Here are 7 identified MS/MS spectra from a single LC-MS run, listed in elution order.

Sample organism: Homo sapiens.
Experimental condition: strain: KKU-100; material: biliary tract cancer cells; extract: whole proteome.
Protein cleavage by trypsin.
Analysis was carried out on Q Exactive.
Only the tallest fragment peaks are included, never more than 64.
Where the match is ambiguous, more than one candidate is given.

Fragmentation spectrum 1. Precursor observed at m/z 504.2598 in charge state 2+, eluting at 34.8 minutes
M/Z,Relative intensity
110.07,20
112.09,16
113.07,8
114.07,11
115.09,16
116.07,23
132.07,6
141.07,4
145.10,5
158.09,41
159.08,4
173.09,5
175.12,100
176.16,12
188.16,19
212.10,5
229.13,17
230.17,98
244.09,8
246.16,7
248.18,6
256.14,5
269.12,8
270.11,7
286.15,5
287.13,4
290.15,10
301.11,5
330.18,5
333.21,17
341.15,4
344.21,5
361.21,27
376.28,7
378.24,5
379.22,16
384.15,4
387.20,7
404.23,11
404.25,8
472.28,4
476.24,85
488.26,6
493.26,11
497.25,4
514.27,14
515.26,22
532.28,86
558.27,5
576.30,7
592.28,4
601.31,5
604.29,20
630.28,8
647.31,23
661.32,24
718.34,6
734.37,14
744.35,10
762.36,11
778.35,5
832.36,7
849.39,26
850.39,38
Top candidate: (+229.16)-MN(+0.98)QGTAR (confidence 99%)
Error: -1.8 ppm
Share of listed intensity explained: 69%
Backbone bonds with an ion: 6 of 6
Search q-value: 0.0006
Organism: Homo sapiens
Observed mass: 1006.505 Da
Explained peaks:
- 112.09: imm(R-NH3)
- 141.07: internal GT-H2O
- 145.10: internal TA-CO
- 158.09: y1-NH3
- 159.08: internal GT
- 173.09: internal TA
- 175.12: y1
- 229.13: y2-NH3
- 230.17: intact tag
- 244.09: internal N(+0.98)Q
- 246.16: y2
- 269.12: internal QGT-H2O
- 287.13: internal QGT
- 301.11: internal N(+0.98)QG
- 330.18: y3-NH3
- 333.21: a1
- 361.21: b1
- 387.20: y4-NH3
- 404.23: y4
- 476.24: b2
- 514.27: y5-H2O
- 515.26: y5-NH3
- 532.28: y5
- 576.30: a3
- 604.29: b3
- 630.28: y6-NH3
- 647.31: y6
- 661.32: b4
- 734.37: a5
- 744.35: b5-H2O
- 762.36: b5

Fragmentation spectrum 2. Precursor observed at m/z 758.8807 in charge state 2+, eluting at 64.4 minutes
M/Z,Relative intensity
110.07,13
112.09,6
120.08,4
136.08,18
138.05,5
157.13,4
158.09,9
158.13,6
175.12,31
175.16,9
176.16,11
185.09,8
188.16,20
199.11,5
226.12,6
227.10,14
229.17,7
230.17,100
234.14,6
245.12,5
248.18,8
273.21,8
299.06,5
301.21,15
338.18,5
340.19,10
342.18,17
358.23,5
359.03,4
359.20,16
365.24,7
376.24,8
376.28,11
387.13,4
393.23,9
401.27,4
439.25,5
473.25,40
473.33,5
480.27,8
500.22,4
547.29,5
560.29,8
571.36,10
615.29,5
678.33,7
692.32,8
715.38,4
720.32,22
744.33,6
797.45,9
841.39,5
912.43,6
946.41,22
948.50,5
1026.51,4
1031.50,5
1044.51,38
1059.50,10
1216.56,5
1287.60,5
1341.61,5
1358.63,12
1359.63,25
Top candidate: (+229.16)-AGN(+0.98)SC(+57.02)PELVPSR (confidence 90%)
Error: -5.7 ppm
Share of listed intensity explained: 58%
Backbone bonds with an ion: 9 of 11
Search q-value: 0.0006
Organism: Homo sapiens
Observed mass: 1515.747 Da
Explained peaks:
- 112.09: imm(R-NH3)
- 158.09: y1-NH3
- 175.12: y1
- 230.17: intact tag
- 245.12: y2-NH3
- 273.21: a1
- 301.21: b1
- 340.19: internal PEL
- 342.18: y3-NH3
- 358.23: b2
- 359.20: y3
- 387.13: internal C(+57.02)PE
- 439.25: internal PELV
- 473.25: b3
- 500.22: internal C(+57.02)PEL
- 560.29: b4
- 571.36: y5
- 692.32: a5
- 720.32: b5
- 797.45: y7
- 946.41: b7
- 1026.51: y9-H2O
- 1031.50: a8
- 1044.51: y9
- 1059.50: b8
- 1216.56: y11

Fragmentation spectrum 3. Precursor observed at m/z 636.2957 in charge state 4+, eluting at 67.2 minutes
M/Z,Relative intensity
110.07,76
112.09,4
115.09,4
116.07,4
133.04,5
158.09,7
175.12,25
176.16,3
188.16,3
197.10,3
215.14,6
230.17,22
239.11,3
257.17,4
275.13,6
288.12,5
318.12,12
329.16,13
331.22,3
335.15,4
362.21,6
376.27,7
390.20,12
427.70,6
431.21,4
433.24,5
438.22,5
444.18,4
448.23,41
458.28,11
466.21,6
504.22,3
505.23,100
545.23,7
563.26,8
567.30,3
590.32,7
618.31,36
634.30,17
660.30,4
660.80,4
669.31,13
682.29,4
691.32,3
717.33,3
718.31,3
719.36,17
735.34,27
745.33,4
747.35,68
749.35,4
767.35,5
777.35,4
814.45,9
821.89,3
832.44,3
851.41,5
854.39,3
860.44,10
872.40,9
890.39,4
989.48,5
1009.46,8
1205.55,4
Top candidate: (+229.16)-C(+57.02)DLELETN(+0.98)GRDHHTADLC(+57.02)R (confidence 95%)
Error: -0.1 ppm
Share of listed intensity explained: 85%
Backbone bonds with an ion: 15 of 18
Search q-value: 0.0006
Organism: Homo sapiens
Observed mass: 2541.154 Da
Explained peaks:
- 110.07: imm(H)
- 112.09: imm(R-NH3)
- 133.04: imm(C(cam))
- 158.09: y1-NH3
- 175.12: y1
- 230.17: intact tag
- 239.11: internal HT
- 275.13: internal HH
- 288.12: internal TAD
- 318.12: y2-NH3
- 329.16: internal N(+0.98)GR
- 335.15: y2
- 362.21: a1
- 390.20: b1
- 427.70: y7-H2O^2
- 431.21: y3-NH3
- 444.18: internal N(+0.98)GRD
- 448.23: y3
- 466.21: internal GRDH
- 505.23: b2
- 563.26: y4
- 590.32: a3
- 618.31: b3
- 634.30: y5
- 660.30: y11-H2O^2
- 660.80: y11-NH3^2
- 669.31: y11^2
- 717.33: y6-H2O
- 719.36: a4
- 735.34: y6
- 747.35: b4
- 767.35: b11^2
- 777.35: y13^2
- 832.44: a5
- 854.39: y7-H2O
- 860.44: b5
- 872.40: y7
- 989.48: b6
- 1009.46: y8
- 1205.55: b8

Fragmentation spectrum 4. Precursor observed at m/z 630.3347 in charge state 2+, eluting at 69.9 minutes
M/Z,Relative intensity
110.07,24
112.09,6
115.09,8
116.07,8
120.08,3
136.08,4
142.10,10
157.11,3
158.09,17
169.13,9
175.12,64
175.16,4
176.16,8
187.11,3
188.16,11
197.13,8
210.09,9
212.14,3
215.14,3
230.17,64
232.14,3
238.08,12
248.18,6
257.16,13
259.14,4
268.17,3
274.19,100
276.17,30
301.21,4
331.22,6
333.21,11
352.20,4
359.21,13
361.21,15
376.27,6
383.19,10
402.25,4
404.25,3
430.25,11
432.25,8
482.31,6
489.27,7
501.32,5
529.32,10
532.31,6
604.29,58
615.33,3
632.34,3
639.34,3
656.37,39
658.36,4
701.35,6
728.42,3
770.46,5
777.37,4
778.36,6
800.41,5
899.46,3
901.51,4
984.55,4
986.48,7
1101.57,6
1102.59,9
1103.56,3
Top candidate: (+229.16)-MAGDPVAN(+0.98)VR (confidence 99%)
Error: +0.5 ppm
Share of listed intensity explained: 62%
Backbone bonds with an ion: 8 of 9
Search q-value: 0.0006
Organism: Homo sapiens
Observed mass: 1258.655 Da
Explained peaks:
- 112.09: imm(R-NH3)
- 157.11: y1-H2O
- 158.09: y1-NH3
- 169.13: internal PV-CO
- 175.12: y1
- 197.13: internal PV
- 230.17: intact tag
- 257.16: y2-NH3
- 268.17: internal PVA
- 274.19: y2
- 333.21: a1
- 361.21: b1
- 383.19: internal DPVA
- 404.25: a2
- 432.25: b2
- 489.27: b3
- 604.29: b4
- 639.34: y6-NH3
- 656.37: y6
- 701.35: b5
- 800.41: b6
- 899.46: y9
- 986.48: b8

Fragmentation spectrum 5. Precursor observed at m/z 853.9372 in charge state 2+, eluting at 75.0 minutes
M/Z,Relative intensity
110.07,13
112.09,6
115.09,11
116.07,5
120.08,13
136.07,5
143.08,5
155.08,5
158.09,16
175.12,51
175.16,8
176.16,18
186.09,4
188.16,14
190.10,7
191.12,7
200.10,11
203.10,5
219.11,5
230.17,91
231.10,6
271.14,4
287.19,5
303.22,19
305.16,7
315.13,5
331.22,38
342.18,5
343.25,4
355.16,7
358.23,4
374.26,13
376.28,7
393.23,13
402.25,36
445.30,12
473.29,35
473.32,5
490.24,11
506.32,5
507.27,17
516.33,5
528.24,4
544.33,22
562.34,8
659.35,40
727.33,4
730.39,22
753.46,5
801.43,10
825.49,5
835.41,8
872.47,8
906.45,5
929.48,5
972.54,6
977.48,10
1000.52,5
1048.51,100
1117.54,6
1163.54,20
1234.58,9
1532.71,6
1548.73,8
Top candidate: (+229.16)-TAAAN(+0.98)AAAGAAENAFR (confidence 99%)
Error: +0.7 ppm
Share of listed intensity explained: 78%
Backbone bonds with an ion: 12 of 15
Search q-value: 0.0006
Organism: Homo sapiens
Observed mass: 1705.860 Da
Explained peaks:
- 112.09: imm(R-NH3)
- 115.09: internal AA-CO
- 120.08: imm(F)
- 143.08: internal AA
- 158.09: y1-NH3
- 175.12: y1
- 186.09: internal NA
- 191.12: internal AF-CO
- 200.10: internal AAG
- 219.11: internal AF
- 230.17: intact tag
- 271.14: internal AAAG
- 303.22: a1
- 305.16: y2-NH3
- 315.13: internal AEN
- 331.22: b1
- 374.26: a2
- 402.25: b2
- 445.30: a3
- 473.29: b3
- 490.24: y4-NH3
- 507.27: y4
- 516.33: a4
- 544.33: b4
- 659.35: b5
- 730.39: b6
- 801.43: b7
- 835.41: y8
- 872.47: b8
- 906.45: y9
- 929.48: b9
- 977.48: y10
- 1000.52: b10
- 1048.51: y11
- 1163.54: y12
- 1234.58: y13

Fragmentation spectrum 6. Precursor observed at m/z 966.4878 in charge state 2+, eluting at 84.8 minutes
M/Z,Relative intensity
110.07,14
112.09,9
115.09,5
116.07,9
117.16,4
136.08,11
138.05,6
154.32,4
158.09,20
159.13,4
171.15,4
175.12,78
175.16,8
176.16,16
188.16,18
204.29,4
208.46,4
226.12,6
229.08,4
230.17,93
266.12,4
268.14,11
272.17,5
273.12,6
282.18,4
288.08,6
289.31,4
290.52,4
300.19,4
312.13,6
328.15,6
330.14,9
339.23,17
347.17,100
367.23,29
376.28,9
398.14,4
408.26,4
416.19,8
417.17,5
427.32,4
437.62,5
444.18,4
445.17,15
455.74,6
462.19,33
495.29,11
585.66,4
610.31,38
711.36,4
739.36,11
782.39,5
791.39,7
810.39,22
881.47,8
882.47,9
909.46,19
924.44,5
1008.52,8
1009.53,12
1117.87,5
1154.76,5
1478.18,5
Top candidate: (+229.16)-HQDEAVVLSYVN(+0.98)GDR (confidence 90%)
Error: +1.2 ppm
Share of listed intensity explained: 73%
Backbone bonds with an ion: 10 of 14
Organism: Homo sapiens
Observed mass: 1930.961 Da
Explained peaks:
- 110.07: imm(H)
- 112.09: imm(R-NH3)
- 136.08: imm(Y)
- 158.09: y1-NH3
- 175.12: y1
- 230.17: intact tag
- 273.12: y2-NH3
- 282.18: internal VLS-H2O
- 288.08: internal N(+0.98)GD
- 300.19: internal VLS
- 330.14: y3-NH3
- 339.23: a1
- 347.17: y3
- 367.23: b1
- 444.18: y4-H2O
- 445.17: y4-NH3
- 462.19: y4
- 495.29: b2
- 610.31: b3
- 711.36: a4
- 739.36: b4
- 782.39: a5
- 810.39: b5
- 881.47: a6
- 882.47: a6 M+1
- 909.46: b6
- 924.44: y8
- 1008.52: b7

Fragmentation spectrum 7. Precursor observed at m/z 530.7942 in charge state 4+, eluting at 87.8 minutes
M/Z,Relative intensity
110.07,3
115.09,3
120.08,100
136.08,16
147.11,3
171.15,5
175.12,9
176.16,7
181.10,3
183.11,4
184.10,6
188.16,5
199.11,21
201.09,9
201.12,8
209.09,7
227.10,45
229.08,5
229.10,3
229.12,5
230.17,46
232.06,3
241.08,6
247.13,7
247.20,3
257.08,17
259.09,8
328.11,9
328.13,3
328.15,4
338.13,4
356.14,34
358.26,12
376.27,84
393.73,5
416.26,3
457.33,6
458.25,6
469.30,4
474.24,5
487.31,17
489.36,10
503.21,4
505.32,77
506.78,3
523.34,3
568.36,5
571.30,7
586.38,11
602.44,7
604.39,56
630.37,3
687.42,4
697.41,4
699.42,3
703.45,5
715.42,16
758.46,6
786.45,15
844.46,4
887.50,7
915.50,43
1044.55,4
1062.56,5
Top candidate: K(+229.16)VEEAEPEEFVVEK(+229.16) (confidence 90%); alternatively (+229.16)-KVEEAEPEEFVVEK(+229.16) (confidence 10%)
Too few site-determining ions to place the modification firmly.
Error: +1.1 ppm
Share of listed intensity explained: 80%
Backbone bonds with an ion: 11 of 13
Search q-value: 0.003
Organism: Homo sapiens
Observed mass: 2119.148 Da
Explained peaks (top candidate):
- 120.08: imm(F)
- 199.11: internal EP-CO
- 201.09: internal EA
- 201.12: internal VE-CO
- 209.09: internal EP-H2O
- 227.10: internal EP
- 229.12: internal VE
- 230.17: intact tag
- 241.08: internal EE-H2O
- 259.09: internal EE
- 338.13: internal EPE-H2O
- 356.14: internal EPE
- 358.26: y1-H2O
- 376.27: y1
- 393.73: b5^2
- 457.33: b2
- 458.25: b6^2
- 487.31: y2-H2O
- 503.21: internal PEEF
- 505.32: y2
- 506.78: b7^2
- 568.36: b3-H2O
- 571.30: b8^2
- 586.38: b3
- 604.39: y3
- 687.42: a4
- 697.41: b4-H2O
- 703.45: y4
- 715.42: b4
- 758.46: a5
- 786.45: b5
- 887.50: a6
- 915.50: b6